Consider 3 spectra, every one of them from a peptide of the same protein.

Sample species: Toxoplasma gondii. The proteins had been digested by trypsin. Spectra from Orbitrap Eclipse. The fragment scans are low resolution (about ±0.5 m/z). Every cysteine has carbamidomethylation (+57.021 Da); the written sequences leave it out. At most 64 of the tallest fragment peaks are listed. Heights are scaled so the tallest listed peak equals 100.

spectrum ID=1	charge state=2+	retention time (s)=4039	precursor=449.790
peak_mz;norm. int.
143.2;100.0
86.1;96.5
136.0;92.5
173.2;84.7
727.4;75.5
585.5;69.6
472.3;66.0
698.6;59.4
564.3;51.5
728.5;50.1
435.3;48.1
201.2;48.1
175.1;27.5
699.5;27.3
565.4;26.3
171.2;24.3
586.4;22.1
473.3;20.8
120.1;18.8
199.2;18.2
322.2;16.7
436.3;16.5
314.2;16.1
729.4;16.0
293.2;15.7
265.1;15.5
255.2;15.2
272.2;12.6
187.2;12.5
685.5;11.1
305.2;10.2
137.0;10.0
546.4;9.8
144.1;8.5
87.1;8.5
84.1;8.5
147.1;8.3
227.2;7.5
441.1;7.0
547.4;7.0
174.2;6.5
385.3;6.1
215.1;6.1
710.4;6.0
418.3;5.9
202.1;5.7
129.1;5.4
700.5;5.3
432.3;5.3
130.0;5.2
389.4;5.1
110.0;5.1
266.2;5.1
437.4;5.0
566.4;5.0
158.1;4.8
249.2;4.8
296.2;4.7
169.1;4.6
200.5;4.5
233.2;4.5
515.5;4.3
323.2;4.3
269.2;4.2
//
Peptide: SLLLSLPR (firm)
Fragment assignments: 175.1 y1, 272.2 y2, 385.3 y3, 472.3 y4, 585.5 y5, 293.2 y5 2+, 698.6 y6, 201.2 b2, 314.2 b3, 158.1 y1-NH3, 255.2 y2-NH3, 296.2 b3-H2O, 173.2 a2, 86.1 imm(L/I), 473.3 y4 isotope, 586.4 y5 isotope, 699.5 y6 isotope

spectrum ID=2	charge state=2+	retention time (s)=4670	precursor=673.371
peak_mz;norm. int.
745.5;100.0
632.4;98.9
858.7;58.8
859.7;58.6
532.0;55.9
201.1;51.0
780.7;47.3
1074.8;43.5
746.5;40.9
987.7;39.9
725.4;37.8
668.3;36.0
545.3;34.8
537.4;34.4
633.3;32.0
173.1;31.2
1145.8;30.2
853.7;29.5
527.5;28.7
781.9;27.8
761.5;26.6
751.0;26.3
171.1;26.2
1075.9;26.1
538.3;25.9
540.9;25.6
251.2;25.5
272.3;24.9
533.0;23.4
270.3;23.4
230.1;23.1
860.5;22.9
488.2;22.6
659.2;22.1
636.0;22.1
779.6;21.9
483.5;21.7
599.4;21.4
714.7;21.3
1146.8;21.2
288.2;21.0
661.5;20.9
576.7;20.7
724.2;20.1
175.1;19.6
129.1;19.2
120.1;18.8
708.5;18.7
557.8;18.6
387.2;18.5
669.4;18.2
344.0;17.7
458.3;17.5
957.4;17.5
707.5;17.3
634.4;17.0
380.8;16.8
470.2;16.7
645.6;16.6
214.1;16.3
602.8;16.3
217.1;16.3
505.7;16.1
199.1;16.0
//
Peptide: AEASEILSSVLAR (firm)
Fragment assignments: 175.1 y1, 458.3 y4, 545.3 y5, 632.4 y6, 745.5 y7, 858.7 y8, 987.7 y9, 1074.8 y10, 1145.8 y11, 201.1 b2, 272.3 b3, 488.2 b5, 470.2 b5-H2O, 173.1 a2, 633.3 y6 isotope, 746.5 y7 isotope, 1075.9 y10 isotope, 1146.8 y11 isotope

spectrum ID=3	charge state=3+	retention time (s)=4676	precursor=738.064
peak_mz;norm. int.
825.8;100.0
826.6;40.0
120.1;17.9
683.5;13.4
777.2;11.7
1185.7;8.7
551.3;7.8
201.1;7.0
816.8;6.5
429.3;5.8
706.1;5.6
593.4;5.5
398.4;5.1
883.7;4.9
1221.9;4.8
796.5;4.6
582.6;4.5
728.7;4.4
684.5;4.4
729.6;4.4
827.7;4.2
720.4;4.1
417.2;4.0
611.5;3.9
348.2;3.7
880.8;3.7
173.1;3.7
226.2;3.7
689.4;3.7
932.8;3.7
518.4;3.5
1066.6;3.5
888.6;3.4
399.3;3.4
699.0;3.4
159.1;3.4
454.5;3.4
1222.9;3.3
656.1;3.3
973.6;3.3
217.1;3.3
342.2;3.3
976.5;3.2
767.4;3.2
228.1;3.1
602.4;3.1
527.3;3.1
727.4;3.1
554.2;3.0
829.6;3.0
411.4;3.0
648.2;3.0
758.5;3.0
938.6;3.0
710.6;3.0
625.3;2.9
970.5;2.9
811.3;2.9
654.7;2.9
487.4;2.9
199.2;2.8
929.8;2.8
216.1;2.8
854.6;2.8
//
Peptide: EAFSQPPFSPQLSLPSVKPR (firm)
Fragment assignments: 683.5 y6, 796.5 y7, 883.7 y8, 1221.9 y11, 611.5 y11 2+, 728.7 y13 2+, 777.2 y14 2+, 825.8 y15 2+, 201.1 b2, 348.2 b3, 173.1 a2, 120.1 imm(F), 684.5 y6 isotope, 1222.9 y11 isotope

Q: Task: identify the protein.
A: Uncharacterized protein (TGME49_214600, S8G4F0).